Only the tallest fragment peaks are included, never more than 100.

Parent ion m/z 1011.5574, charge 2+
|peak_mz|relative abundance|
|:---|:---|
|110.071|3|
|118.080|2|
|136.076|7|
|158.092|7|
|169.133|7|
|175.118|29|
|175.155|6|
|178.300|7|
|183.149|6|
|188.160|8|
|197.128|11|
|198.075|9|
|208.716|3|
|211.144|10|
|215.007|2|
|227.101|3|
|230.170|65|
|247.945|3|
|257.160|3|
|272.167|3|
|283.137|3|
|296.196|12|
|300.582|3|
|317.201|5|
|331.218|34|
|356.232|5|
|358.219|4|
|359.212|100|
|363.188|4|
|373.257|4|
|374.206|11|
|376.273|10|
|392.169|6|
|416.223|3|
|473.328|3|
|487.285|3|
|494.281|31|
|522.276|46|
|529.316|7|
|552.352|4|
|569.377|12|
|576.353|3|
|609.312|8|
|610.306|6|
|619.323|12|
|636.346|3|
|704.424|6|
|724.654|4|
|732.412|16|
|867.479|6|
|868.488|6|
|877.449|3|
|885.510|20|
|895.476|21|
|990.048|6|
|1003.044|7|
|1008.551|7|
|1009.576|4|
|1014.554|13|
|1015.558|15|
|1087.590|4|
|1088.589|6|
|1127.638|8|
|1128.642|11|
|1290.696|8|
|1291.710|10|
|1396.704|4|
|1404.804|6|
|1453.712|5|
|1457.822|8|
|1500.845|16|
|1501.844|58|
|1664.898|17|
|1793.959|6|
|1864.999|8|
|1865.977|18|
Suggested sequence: (tmt)-EYPLYIEGSATPVVVR
Conf.: high, 99%
PTMs: a TMT 6/10/11-plex tag on the N-terminus
Elemental formula: C91[13C]4H149N20[15N]O27
Calculated mass: 2021.1036 Da
Mass error: -1.7 ppm
Matched intensity: 67%
Bonds covered: 10 of 15
From protein: FERM domain-containing protein 4A (Frmd4a, Q8BIE6)
Explained peaks:
m/z 359.21: b1+
m/z 230.17: intact tag
m/z 522.28: b2+
m/z 331.22: a1+
m/z 494.28: a2+
m/z 175.12: y1+
m/z 895.48: b5+
m/z 885.51: y9+
m/z 1500.85: y14+
m/z 732.41: b4+
m/z 1015.56: y10+ iso1
m/z 1014.55: y10+
m/z 619.32: b3+
m/z 296.20: internal PVV
m/z 569.38: y5+
m/z 374.21: internal YPL
m/z 197.13: internal PV
m/z 1128.64: y11+ iso1
m/z 1291.71: y12+ iso1
m/z 211.14: internal PL
m/z 1127.64: y11+
m/z 1290.70: y12+
m/z 136.08: Imm-Y
m/z 158.09: y1-NH3+
m/z 169.13: internal PV-CO
m/z 1003.04: parent-NH3++
m/z 1008.55: b6+
m/z 868.49: y9-NH3+
m/z 867.48: a5+
m/z 183.15: internal PL-CO
m/z 356.23: y3-NH3+
m/z 552.35: y5-NH3+
m/z 373.26: y3+
m/z 877.45: b5-H2O+
m/z 257.16: y2-NH3+

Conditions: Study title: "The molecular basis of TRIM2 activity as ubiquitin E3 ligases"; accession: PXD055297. Species listed for the study: Homo sapiens and Mus musculus. Experimental condition: method: TMT isobaric labelling, high pH reversed-phase fractionation, nanoLC-MS/MS DDA; fraction: fraction 10. Digest: trypsin. Fragmentation used: HCD.